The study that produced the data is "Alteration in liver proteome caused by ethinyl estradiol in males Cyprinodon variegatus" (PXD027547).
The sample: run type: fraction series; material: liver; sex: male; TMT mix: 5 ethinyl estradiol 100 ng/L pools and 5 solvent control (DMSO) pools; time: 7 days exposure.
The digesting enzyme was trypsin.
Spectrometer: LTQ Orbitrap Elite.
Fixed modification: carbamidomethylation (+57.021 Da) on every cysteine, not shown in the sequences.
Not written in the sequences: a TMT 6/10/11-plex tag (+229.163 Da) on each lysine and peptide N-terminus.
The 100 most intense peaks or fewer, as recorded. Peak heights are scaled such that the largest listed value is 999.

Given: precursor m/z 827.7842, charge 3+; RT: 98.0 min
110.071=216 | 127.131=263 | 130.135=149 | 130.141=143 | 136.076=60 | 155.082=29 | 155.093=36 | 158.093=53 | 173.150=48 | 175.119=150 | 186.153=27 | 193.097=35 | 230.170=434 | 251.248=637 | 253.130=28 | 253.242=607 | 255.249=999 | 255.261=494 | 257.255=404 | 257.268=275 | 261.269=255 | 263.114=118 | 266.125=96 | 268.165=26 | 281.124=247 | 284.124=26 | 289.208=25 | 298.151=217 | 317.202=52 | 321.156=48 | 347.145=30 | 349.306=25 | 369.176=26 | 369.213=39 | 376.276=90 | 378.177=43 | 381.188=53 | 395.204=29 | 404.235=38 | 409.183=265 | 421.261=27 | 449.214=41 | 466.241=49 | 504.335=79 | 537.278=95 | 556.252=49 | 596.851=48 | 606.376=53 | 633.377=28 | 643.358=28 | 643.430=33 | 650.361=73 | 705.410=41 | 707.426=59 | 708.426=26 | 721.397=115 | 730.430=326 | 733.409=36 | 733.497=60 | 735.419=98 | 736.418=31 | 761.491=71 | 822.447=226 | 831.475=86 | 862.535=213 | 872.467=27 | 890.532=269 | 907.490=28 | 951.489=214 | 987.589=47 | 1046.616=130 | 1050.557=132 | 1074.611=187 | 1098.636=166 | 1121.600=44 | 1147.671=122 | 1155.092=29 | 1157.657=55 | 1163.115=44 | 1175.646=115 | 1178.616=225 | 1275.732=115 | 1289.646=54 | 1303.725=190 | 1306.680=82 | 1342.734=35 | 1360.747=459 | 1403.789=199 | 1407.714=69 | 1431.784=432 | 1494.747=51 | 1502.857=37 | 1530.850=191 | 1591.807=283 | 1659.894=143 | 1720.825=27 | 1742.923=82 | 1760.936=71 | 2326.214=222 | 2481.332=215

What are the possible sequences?
SSKEPSTQGAVETAIAAGYR
Assignment confidence: 0.99

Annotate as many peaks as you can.
| m/z | ion |
|---|---|
| 127.13 | reporter |
| 130.14 | reporter |
| 130.14 | reporter |
| 136.08 | Y immonium |
| 158.09 | y1-NH3 |
| 175.12 | y1 |
| 230.17 | intact tag |
| 289.21 | a1 |
| 317.20 | b1 |
| 321.16 | y2-NH3 |
| 378.18 | y3-NH3 |
| 395.20 | y3 |
| 404.24 | b2 |
| 449.21 | y4-NH3 |
| 466.24 | y4 |
| 537.28 | y5 |
| 643.36 | b8-H2O++ |
| 650.36 | y6 |
| 721.40 | y7 |
| 733.50 | a3 |
| 761.49 | b3 |
| 822.45 | y8 |
| 862.54 | a4 |
| 872.47 | b13-NH3++ |
| 890.53 | b4 |
| 907.49 | b14-H2O++ |
| 951.49 | y9 |
| 987.59 | b5 |
| 1050.56 | y10 |
| 1074.61 | b6 |
| 1121.60 | y11 |
| 1157.66 | b7-H2O |
| 1178.62 | y12 |
| 1275.73 | a8 |
| 1289.65 | y13-NH3 |
| 1303.73 | b8 |
| 1306.68 | y13 |
| 1342.73 | b9-H2O |
| 1360.75 | b9 |
| 1403.79 | a10 |
| 1407.71 | y14 |
| 1431.78 | b10 |
| 1494.75 | y15 |
| 1502.86 | a11 |
| 1530.85 | b11 |
| 1591.81 | y16 |
| 1659.89 | b12 |
| 1742.92 | b13-H2O |
| 1760.94 | b13 |
| 2481.33 | p |

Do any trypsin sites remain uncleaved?
Cleavage was missed after K3, for a total of 1.

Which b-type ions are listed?
b1, b2, b3, b4, b5, b6, b8, b9, b10, b11, b12 and b13.

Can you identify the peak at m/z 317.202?
That's b1 at m/z 317.202, in other words the first residue (S), charge 1+.